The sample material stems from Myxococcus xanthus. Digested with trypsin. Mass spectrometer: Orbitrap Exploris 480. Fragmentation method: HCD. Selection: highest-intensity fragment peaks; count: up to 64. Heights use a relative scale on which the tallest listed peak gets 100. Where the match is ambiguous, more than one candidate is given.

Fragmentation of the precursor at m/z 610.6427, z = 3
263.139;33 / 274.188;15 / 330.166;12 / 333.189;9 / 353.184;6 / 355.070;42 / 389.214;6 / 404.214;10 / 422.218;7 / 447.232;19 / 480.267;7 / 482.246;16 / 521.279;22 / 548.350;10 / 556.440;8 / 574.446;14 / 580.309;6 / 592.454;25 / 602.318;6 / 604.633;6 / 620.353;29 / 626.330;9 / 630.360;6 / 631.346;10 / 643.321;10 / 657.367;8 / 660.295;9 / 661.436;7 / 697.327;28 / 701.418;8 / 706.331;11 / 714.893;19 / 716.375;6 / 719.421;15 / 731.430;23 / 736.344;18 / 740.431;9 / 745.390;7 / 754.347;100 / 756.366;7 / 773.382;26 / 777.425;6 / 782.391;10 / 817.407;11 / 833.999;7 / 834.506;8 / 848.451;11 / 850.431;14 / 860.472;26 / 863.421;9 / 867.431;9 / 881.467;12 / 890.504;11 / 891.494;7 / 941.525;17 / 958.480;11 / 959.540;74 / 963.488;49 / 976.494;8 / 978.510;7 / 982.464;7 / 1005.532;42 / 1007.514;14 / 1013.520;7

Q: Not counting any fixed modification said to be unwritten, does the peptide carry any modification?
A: No, there is none to report.

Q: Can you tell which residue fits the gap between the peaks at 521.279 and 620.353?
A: The gap comes to 99.074. The residue that fits is valine (V), residue mass 99.068.

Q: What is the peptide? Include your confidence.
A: LNGHVVVEDLGSYNGTR (near certain, 99%)

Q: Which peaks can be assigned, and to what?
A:
* 333.19 = y3
* 447.23 = y4
* 697.33 = y6
* 754.35 = y7
* 867.43 = y8
* 982.46 = y9
* 773.38 = y14(2+)
* 422.22 = b4
* 521.28 = b5
* 620.35 = b6
* 719.42 = b7
* 848.45 = b8
* 963.49 = b9
* 482.25 = b9(2+)
* 736.34 = y7-18
* 701.42 = b7-18
* 604.63 = precursor-18(3+)
Probable second peptide in the scan: YVVETLIEAGK (2+), giving b2 263.14, y4 404.21, y7 731.43, y8 860.47, y9 959.54